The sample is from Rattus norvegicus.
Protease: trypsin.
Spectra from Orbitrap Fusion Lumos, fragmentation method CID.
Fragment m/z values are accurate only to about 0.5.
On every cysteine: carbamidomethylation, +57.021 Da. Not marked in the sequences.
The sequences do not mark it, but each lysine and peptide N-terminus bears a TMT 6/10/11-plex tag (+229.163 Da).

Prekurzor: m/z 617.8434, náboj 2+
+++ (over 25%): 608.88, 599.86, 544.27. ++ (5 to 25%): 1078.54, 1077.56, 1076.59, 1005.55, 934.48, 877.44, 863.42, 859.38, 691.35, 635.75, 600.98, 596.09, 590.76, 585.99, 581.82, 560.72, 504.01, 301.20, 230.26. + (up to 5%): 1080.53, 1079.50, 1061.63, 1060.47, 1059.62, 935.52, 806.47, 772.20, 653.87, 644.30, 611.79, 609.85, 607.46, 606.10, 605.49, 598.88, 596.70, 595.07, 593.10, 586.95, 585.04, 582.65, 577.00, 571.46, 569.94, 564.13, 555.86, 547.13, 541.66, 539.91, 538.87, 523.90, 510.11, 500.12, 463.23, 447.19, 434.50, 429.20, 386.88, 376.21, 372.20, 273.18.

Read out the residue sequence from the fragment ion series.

Charge 2+ and m/z 617.8434 put the neutral mass of the precursor at 1233.672 Da.

Here is the y series, read from the C-terminus and starting from water plus a proton (19.018):
y1 376.21: +357.19 = K(+229.16)
y2 463.23: +87.02 = S
y4 691.35: +228.12 = maybe D + L/I, or E + V, or M + P, or N + N; order not shown
y5 806.47: +115.12 = D
y6 863.42: +56.95 = G
y7 934.48: +71.06 = A
Step from the final y ion to the whole peptide (MH+): 300.20 = A with the terminal +229.16

b ladder, read from the N-terminal end, beginning with a proton (1.007):
b1 301.20: +300.19 = A with the terminal +229.16
b2 372.20: +71.00 = A
b3 429.20: +57.00 = G
b4 544.27: +115.07 = D
b(n) 859.38: +315.11 = maybe E + W; order not shown
(MH+ - H2O) less the final b ion: 357.29 = K(+229.16)

What the steps support is AAGD[gap 228.12]SK; they leave the rest open.

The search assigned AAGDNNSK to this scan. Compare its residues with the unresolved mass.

228.12 = NN (calculated 228.086)
Its calculated mass is 1233.672 Da, and the precursor gives 1233.672.

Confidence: 0.99
What each peak is:
a(1): 273.18
b(1): 301.20
b(2): 372.20
y(1): 376.21
b(3): 429.20
y(2): 463.23
b(4): 544.27
prec-H2O²⁺: 608.88
y(4): 691.35
y(5): 806.47
b(7): 859.38
y(6): 863.42
y(7): 934.48
y(7) M+1: 935.52